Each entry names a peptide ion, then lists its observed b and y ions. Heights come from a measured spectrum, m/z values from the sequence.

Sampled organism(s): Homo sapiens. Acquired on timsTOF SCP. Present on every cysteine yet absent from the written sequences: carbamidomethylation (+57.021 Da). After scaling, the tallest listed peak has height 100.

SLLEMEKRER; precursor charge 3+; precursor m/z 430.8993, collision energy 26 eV
#1 (294.682 24) <y4^2+>
#2 (304.162 23) <y2>
#3 (359.204 29) <y5^2+>
#4 (416.218 43) <b7^2+>
#5 (424.724 41) <y6^2+>
#6 (443.250 21) <b4>
#7 (460.263 22) <y3>
#8 (489.245 57) <y7^2+>
#9 (545.787 100) <y8^2+>
#10 (588.358 25) <y4>
#11 (703.333 13) <b6>
#12 (717.400 20) <y5>
#13 (831.428 9) <b7>
#14 (848.441 27) <y6>

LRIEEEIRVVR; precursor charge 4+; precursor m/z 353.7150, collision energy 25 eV
#1 (270.192 50) <b2>
#2 (274.187 28) <y2>
#3 (321.724 100) <y5^2+>
#4 (373.256 58) <y3>
#5 (383.277 67) <b3>
#6 (386.245 55) <y6^2+>
#7 (442.248 63) <b7^2+>
#8 (450.767 36) <y7^2+>
#9 (512.319 79) <b4>
#10 (515.288 34) <y8^2+>

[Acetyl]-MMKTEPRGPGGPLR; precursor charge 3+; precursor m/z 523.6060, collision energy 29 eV
#1 (433.194 5) <b3>
#2 (453.767 100) <y9^2+>
#3 (499.299 37) <y5>
#4 (518.288 37) <y10^2+>
#5 (564.270 26) <b10^2+>
#6 (568.812 88) <y11^2+>
#7 (592.781 46) <b11^2+>
#8 (596.352 26) <y6>
#9 (632.860 36) <y12^2+>
#10 (653.373 33) <y7>
#11 (697.850 25) <b13^2+>
#12 (698.380 31) <y13^2+>

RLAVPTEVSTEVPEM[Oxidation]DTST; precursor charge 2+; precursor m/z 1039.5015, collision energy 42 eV
#1 (440.298 45) <b4>
#2 (537.351 22) <b5>
#3 (570.208 52) <y5>
#4 (767.441 18) <b7>
#5 (796.303 100) <y7>
#6 (866.509 19) <b8>
#7 (895.371 28) <y8>
#8 (1024.414 29) <y9>
#9 (1125.462 41) <y10>
#10 (1282.700 39) <b12>
#11 (1508.796 8) <b14>

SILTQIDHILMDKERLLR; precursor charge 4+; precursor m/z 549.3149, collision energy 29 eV
#1 (407.767 100) <y6^2+>
#2 (543.314 43) <b5>
#3 (643.884 51) <y10^2+>
#4 (690.863 60) <b12^2+>
#5 (712.414 39) <y11^2+>
#6 (769.927 72) <y12^2+>
#7 (814.526 52) <y6>
#8 (826.469 52) <y13^2+>
#9 (890.499 10) <y14^2+>
#10 (929.553 70) <y7>
#11 (1060.593 26) <y8>

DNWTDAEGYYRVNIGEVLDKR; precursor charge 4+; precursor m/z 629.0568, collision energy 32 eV
#1 (230.077 18) <b2>
#2 (303.214 100) <y2>
#3 (315.700 30) <y5^2+>
#4 (416.156 6) <b3>
#5 (418.241 35) <y3>
#6 (517.204 11) <b4>
#7 (522.296 33) <y9^2+>
#8 (531.325 63) <y4>
#9 (630.393 25) <y5>
#10 (649.881 19) <y11^2+>
#11 (703.268 20) <b6>
#12 (731.412 42) <y12^2+>
#13 (759.436 21) <y6>
#14 (812.944 19) <y13^2+>
#15 (816.457 27) <y7>
#16 (841.455 46) <y14^2+>
#17 (849.381 21) <b14^2+>
#18 (905.976 19) <y15^2+>
#19 (929.541 19) <y8>
#20 (941.495 18) <y16^2+>
#21 (1142.653 26) <y10>

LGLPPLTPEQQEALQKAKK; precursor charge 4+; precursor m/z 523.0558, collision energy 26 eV
#1 (275.208 29) <y2>
#2 (346.245 45) <y3>
#3 (358.245 95) <y6^2+>
#4 (381.250 63) <b4>
#5 (458.285 85) <y8^2+>
#6 (474.340 23) <y4>
#7 (478.302 100) <b5>
#8 (522.314 43) <y9^2+>
#9 (586.343 54) <y10^2+>
#10 (591.386 48) <b6>
#11 (650.865 63) <y11^2+>
#12 (692.434 79) <b7>
#13 (699.391 76) <y12^2+>
#14 (715.482 32) <y6>
#15 (749.915 69) <y13^2+>
#16 (786.520 24) <y7>
#17 (854.983 87) <y15^2+>
#18 (903.510 79) <y16^2+>
#19 (1043.621 23) <y9>

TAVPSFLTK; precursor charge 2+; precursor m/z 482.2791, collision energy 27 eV
#1 (248.160 48) <y2>
#2 (272.160 48) <b3>
#3 (361.245 31) <y3>
#4 (508.313 26) <y4>
#5 (595.345 94) <y5>
#6 (692.398 100) <y6>
#7 (791.466 28) <y7>

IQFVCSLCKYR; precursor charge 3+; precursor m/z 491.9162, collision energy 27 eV
#1 (242.150 74) <b2>
#2 (493.731 75) <y7^2+>
#3 (543.265 74) <y8^2+>
#4 (616.799 75) <y9^2+>
#5 (626.308 66) <y4>
#6 (680.829 60) <y10^2+>
#7 (739.392 100) <y5>
#8 (826.424 44) <y6>
#9 (986.455 14) <y7>
#10 (1085.523 27) <y8>

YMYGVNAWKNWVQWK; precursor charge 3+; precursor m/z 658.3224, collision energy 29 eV
#1 (295.111 58) <b2>
#2 (333.192 50) <y2>
#3 (461.251 33) <y3>
#4 (494.772 60) <y7^2+>
#5 (515.196 38) <b4>
#6 (560.319 31) <y4>
#7 (680.352 55) <y10^2+>
#8 (729.886 57) <y11^2+>
#9 (746.398 36) <y5>
#10 (758.396 40) <y12^2+>
#11 (839.928 100) <y13^2+>
#12 (860.441 37) <y6>
#13 (905.448 41) <y14^2+>

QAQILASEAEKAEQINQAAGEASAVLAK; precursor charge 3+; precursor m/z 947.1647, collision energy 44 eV
#1 (218.150 13) <y2>
#2 (328.162 100) <b3>
#3 (331.234 54) <y3>
#4 (423.240 34) <y9^2+>
#5 (430.302 15) <y4>
#6 (441.246 52) <b4>
#7 (494.277 34) <y11^2+>
#8 (501.340 14) <y5>
#9 (554.330 16) <b5>
#10 (558.306 27) <y12^2+>
#11 (585.312 41) <b11^2+>
#12 (588.372 28) <y6>
#13 (620.830 34) <b12^2+>
#14 (625.367 55) <b6>
#15 (659.409 45) <y7>
#16 (671.870 32) <y14^2+>
#17 (685.352 33) <b13^2+>
#18 (712.399 29) <b7>
#19 (749.381 31) <b14^2+>
#20 (788.451 25) <y8>
#21 (800.420 16) <y16^2+>
#22 (845.473 8) <y9>
#23 (862.944 35) <b16^2+>
#24 (916.510 23) <y10>
#25 (926.974 32) <b17^2+>
#26 (962.492 31) <b18^2+>
#27 (987.547 42) <y11>
#28 (1108.064 23) <y22^2+>
#29 (1200.124 39) <y24^2+>